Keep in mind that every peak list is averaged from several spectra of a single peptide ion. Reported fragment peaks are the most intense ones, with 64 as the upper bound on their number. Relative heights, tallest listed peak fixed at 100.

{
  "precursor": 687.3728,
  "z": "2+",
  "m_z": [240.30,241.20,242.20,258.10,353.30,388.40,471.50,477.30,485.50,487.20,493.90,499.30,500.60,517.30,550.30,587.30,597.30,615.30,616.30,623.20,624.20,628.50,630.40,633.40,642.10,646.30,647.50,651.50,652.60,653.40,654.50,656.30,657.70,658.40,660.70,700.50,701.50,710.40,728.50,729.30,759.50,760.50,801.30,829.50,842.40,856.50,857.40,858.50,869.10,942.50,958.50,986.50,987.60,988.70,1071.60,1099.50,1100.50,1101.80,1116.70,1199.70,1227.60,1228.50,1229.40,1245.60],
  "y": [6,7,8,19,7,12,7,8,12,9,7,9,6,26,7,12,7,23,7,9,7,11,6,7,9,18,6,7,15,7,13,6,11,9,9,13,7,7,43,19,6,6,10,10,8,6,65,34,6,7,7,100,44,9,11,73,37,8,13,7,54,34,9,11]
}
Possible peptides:
#1 TRTQQIEELQK - 0.99
PTMs: none
Monoisotopic mass: 1372.7310 Da
Share of listed intensity explained: 67%
Protein match: Isocitrate lyase (aceA, P0A9G6)
Protein positions: 3-13
Order not fixed by the main ion series: T1-R2, T3-Q4
Peak annotations:
b2-NH3	241.20
b2	258.10
y3	388.40
b4	487.20
y4-H2O or y8-H2O^2	499.30
y4	517.30
a5	587.30
b5-H2O	597.30
b5	615.30
b5+i	616.30
y5	646.30
b6-H2O	710.40
b6	728.50
y6	759.50
b7	857.40
b7+i	858.50
a8	958.50
b8	986.50
b8+i	987.60
a9	1071.60
b9	1099.50
b9+i	1100.50
y9	1116.70
a10	1199.70
b10	1227.60
b10+i	1228.50

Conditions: Origin (species): Escherichia coli. How were the ions fragmented? By CID. Fragments were measured at unit resolution, so match them within 0.5 m/z.